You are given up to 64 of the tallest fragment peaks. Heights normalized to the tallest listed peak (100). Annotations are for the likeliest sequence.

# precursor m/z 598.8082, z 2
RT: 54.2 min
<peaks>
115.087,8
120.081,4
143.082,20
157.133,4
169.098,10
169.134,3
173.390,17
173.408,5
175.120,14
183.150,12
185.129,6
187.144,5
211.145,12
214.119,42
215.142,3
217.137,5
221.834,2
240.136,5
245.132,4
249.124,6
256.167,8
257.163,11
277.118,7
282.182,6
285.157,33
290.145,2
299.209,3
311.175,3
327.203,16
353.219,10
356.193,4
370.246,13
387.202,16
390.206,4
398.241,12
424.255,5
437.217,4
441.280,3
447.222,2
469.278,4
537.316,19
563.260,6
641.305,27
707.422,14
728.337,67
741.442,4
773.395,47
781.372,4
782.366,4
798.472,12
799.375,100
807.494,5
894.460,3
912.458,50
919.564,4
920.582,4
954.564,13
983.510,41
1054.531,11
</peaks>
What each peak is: y7 = 799.375, y6 = 728.337, y8 = 912.458, b3 = 214.119, b4 = 285.157, y5 = 641.305, b2 = 143.082, int(AAAL) = 327.203, y1 = 175.120, a5 = 370.246, b5 = 398.241, a4 = 257.163, y10 = 1054.531, a2 = 115.087, int(AAL) = 256.167, int(AL) = 185.129, Imm-F = 120.081, b6 = 469.278, y7-H2O = 781.372, y3 = 437.217, int(AL-CO) = 157.133, a6 = 441.280, y2 = 290.145
Assignment: AAAALASGFFDR (firm)
Theoretical neutral mass: 1195.5986 Da | Mass error: +2.7 ppm | Intensity explained: 59% | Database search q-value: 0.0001 | Protein match: Beta-ketoadipyl-CoA thiolase (pcaF2, A0A0D8FSY7) | Protein positions: 183-194 | Measured neutral mass: 1195.602 Da | Residues the ladder does not order: G8-F9

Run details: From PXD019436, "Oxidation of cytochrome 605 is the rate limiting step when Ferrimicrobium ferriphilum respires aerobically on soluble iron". Source species: Ferrimicrobium acidiphilum DSM 19497. Conditions of this sample: run type: fraction series; strain: DSM 19497; material: cells; fraction: basic reverse phase fraction 12. Enzyme used for proteolysis: trypsin. Instrument: Orbitrap Fusion (fragmentation by HCD).